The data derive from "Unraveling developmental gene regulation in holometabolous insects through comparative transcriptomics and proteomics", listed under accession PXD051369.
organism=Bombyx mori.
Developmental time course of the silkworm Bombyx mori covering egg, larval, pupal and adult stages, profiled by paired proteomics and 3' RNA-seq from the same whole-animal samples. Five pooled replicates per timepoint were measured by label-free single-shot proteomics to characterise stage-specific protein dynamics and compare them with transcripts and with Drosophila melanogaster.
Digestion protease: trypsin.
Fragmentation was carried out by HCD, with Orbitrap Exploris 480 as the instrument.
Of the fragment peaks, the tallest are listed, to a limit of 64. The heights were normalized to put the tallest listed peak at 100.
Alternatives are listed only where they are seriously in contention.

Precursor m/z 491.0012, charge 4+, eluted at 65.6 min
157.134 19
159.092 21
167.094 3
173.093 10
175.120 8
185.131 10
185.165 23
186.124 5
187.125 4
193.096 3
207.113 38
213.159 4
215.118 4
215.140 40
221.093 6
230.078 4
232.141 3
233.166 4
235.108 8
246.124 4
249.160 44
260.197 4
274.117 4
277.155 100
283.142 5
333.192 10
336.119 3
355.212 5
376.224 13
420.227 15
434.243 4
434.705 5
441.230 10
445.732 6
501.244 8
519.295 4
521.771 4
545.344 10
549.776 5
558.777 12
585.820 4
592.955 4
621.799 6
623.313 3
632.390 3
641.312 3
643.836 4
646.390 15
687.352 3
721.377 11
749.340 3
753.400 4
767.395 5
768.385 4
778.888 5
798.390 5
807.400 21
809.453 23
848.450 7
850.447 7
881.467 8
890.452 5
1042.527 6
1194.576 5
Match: IAYGDGVDKH(+57.02)TDLVSWK, fairly high
Formula: C88H133N23O28
Monoisotopic mass: 1959.9690 Da
Matched intensity: 23%
Protein: Low molecular mass lipoprotein PBMHP-12 (P09335)
Protein positions: 137-153
Organism: Bombyx mori
Measured neutral mass: 1959.976 Da
Order taken from the database: I1-A2, G6-D8, T11-L13, W16-K17
What each peak is: 333.192 = y2+, 420.227 = y3+, 519.295 = y4+, 848.450 = y7+, 1042.527 = y8+, 521.771 = y8++, 585.820 = y9++, 721.377 = y12++, 778.888 = y13++, 807.400 = y14++, 592.955 = y15+++, 185.131 = b2+, 798.390 = y14-H2O++, 157.134 = a2+, 230.078 = int GDG, 336.119 = int YGD, 159.092 = immonium W